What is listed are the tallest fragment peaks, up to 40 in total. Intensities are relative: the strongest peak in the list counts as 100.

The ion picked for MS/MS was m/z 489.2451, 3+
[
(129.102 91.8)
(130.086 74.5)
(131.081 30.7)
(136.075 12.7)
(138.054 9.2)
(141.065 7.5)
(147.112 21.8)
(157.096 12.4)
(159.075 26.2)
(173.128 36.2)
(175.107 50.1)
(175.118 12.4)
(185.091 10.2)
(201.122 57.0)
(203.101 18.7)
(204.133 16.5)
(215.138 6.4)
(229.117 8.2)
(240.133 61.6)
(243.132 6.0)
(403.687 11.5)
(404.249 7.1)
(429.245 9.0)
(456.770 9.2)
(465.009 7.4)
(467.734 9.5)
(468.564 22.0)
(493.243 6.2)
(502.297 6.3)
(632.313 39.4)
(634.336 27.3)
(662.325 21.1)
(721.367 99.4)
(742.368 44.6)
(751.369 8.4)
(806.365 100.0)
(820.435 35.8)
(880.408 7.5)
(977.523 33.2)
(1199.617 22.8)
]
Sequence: TTSLEKPSEAM[Oxidation]AGK
Confidence: probable, 90%
Molecular formula: C60H104N16O24S; Calculated mass: 1464.7130 Da; Mass error: +0.3 ppm; Explained intensity: 48%; Bond coverage: 6 of 13; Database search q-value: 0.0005; Observed mass: 1464.713 Da
Peak annotations: 147.112 = y(1), 204.133 = y(2), 493.243 = y(5), 806.365 = y(8), 403.687 = y(8)^2, 467.734 = y(9)^2, 632.313 = y(12)^2, 203.101 = b(2), 129.102 = y(1)-H2O, 130.086 = y(1)-NH3, 429.245 = y(5)-CH4SO, 742.368 = y(8)-CH4SO, 1199.617 = y(12)-CH4SO, 185.091 = b(2)-H2O, 175.107 = a(2)

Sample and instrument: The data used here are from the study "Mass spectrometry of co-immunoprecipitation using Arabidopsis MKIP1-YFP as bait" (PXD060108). Sample from Arabidopsis thaliana. Recorded for this sample: strain: Col-0; extract: anti-YFP co-immunoprecipitate. enzyme=trypsin. The instrument was Q Exactive. These are deconvoluted peaks, so an ion of higher charge, the precursor included, can appear at its 1+ m/z.